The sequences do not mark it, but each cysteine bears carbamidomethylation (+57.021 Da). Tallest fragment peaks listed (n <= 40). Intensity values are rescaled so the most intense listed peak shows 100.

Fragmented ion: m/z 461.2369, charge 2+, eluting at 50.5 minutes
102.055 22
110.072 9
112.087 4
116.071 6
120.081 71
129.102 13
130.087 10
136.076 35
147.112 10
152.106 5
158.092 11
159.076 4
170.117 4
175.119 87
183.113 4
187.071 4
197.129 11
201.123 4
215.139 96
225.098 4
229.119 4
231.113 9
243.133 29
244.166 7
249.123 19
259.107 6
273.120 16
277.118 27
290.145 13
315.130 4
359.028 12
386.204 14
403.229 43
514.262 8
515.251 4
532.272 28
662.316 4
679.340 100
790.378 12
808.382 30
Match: LEFELDR, 99%
PTMs: none | Elemental formula: C41H64N10O14 | Monoisotopic mass: 920.4603 Da | From protein: Uncharacterized protein (PHATR_46709, B5Y3J3) | Protein positions: 106-112 | Organism: Phaeodactylum tricornutum | Order not shown by the fragments: none
Marked peaks:
102.055 22 imm(E)
110.072 9 ?
112.087 4 imm(R-NH3)
116.071 6 ?
120.081 71 imm(F)
129.102 13 ?
130.087 10 ?
136.076 35 ?
147.112 10 ?
152.106 5 ?
158.092 11 y1-NH3
159.076 4 ?
170.117 4 ?
175.119 87 y1
183.113 4 ?
187.071 4 ?
197.129 11 ?
201.123 4 internal LD-CO
215.139 96 a2
225.098 4 ?
229.119 4 internal LD
231.113 9 ?
243.133 29 b2
244.166 7 ?
249.123 19 internal EF-CO
259.107 6 internal EF-H2O
273.120 16 y2-NH3
277.118 27 internal EF
290.145 13 y2
315.130 4 ?
359.028 12 ?
386.204 14 y3-NH3
403.229 43 y3
514.262 8 y4-H2O
515.251 4 ?
532.272 28 y4
662.316 4 y5-NH3
679.340 100 y5
790.378 12 y6-H2O
808.382 30 y6

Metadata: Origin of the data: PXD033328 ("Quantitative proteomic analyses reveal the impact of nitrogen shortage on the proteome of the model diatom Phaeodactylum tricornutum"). Source species: Phaeodactylum tricornutum. The peptides come from proteins digested with trypsin. Fragment spectra were generated by HCD and measured on Q Exactive HF.